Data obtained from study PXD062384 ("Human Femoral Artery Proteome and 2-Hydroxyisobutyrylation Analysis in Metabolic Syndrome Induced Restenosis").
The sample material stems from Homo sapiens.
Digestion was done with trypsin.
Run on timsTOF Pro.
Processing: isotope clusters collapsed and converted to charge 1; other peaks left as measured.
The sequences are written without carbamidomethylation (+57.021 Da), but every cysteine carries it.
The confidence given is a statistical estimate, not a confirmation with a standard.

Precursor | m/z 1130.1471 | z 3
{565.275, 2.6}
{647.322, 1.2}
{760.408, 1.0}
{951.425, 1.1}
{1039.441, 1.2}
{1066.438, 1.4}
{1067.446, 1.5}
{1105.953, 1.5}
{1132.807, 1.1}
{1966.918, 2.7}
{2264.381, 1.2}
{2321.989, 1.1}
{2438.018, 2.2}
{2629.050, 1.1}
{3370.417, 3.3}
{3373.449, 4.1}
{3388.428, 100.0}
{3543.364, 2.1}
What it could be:
* VHNPAQIDTDNNGEGDACSVDIDGDDVFNER (0.60)
* none of these (0.40)
Neutral mass: 3387.419 Da
Fragment ions:
ion	m/z
y4	565.275
b6	647.322
b7	760.408
y8	951.425
b20-NH3++	1039.441
y9	1066.438
y9 iso1	1067.446
b23	2438.018
y24	2629.050
precursor	3388.428